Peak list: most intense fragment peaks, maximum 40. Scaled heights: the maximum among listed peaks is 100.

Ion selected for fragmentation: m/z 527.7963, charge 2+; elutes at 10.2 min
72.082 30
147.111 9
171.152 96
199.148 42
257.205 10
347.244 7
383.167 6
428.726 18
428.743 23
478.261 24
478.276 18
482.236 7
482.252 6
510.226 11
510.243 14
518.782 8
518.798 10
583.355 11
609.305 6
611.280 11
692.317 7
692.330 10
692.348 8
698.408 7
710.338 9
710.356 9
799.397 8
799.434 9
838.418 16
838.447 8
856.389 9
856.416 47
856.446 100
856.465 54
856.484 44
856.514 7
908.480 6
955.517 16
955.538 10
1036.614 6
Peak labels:
147.111	y(1)+
583.355	y(5)+
799.434	y(7)+
856.446	y(8)+
428.726	y(8)++
955.517	y(9)+
478.261	y(9)++
199.148	b(2)+
609.305	b(6)+
908.480	b(9)+
838.447	y(8)-H2O+
171.152	a(2)+
518.798	precursor-H2O++
72.082	V immonium
Possible peptides: {"VVGTDHVTVK": "confident"}
Mods: none
Explained intensity: 51%
Bonds covered: 6 of 9
Residues the ladder does not order: T4-D5, V7-V9

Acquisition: Organism: Streptomyces globisporus. Streptomyces isolates from the rhizosphere of wild medicinal plants are screened for novel bioactive compounds, with shotgun proteomics used to support discovery and characterization. Isolates were grown in ISP-4 broth for three days and their intracellular proteins were profiled. Recorded for this sample: material: mycelium; setting: rhizosphere isolate of wild medicinal plants; medium: ISP-4 broth; time: 3 days growth; extract: intracellular proteins, tryptic digest. Digestion protease: trypsin. The mass spectrometer was TripleTOF 5600.